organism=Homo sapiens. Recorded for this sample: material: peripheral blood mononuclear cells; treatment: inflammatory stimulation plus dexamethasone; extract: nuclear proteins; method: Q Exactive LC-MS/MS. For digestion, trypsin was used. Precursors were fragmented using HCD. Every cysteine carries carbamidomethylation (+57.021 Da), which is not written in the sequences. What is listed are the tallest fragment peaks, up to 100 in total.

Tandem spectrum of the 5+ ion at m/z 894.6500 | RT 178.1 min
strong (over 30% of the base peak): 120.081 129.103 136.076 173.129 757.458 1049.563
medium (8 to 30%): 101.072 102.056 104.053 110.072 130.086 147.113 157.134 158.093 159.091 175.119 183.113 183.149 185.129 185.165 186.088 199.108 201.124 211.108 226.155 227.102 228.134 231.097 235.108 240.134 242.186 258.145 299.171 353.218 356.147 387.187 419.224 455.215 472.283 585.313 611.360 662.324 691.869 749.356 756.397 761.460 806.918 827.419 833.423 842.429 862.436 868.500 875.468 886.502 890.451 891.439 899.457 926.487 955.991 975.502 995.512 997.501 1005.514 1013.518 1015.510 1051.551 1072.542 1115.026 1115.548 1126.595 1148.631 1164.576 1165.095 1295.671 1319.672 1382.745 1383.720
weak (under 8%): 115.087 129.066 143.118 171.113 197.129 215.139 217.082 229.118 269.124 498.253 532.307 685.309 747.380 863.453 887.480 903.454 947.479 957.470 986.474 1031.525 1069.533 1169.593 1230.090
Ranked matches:
- LKTEPEEVSIEDSAQSDLKEVMVLNATESFVYEPKEQKK at M+1	likely, 75%
- LKTEPEEVSIEDSAQSDLKEVMVLN[+0.9840]ATESFVYEPKEQKK	unlikely, 10%
Organism: Homo sapiens; Neutral mass: 4468.214 Da (M+1 peak)
Annotated peaks under the best match: 101.072 immonium Q, 102.056 immonium E, 104.053 immonium M, 120.081 immonium F, 129.103 y1-H2O, 130.086 y1-NH3, 136.076 immonium Y, 147.113 y1, 158.093 int NA-CO, 173.129 int SI-CO, 183.113 int SI-H2O, 186.088 int NA, 199.108 int EP-CO, 201.124 int SI, 211.108 int EV-H2O, 217.082 int ES, 226.155 int PK, 227.102 int EP, 228.134 int LN, 229.118 int EV, 231.097 int TE, 235.108 int SF, 242.186 b2, 258.145 y4-NH3^2+, 299.171 int LNA, 356.147 int EPE, 455.215 int PEEV, 472.283 b4, 498.253 b9-H2O^2+, 532.307 y4, 691.869 y11^2+, 747.380 y19^3+, 756.397 y12^2+, 757.458 y6, 806.918 y13^2+, 827.419 b7, 833.423 y14-H2O^2+, 842.429 y14^2+, 868.500 y7-H2O, 886.502 y7, 890.451 y15-H2O^2+, 899.457 y15^2+, 926.487 b8, 947.479 y16-NH3^2+, 955.991 y16^2+, 986.474 b18^2+, 995.512 b9-H2O, 1005.514 y17^2+, 1013.518 b9, 1049.563 y8, 1115.026 b20^2+, 1126.595 b10, 1148.631 y9, 1164.576 b21^2+, 1230.090 b22^2+, 1382.745 y11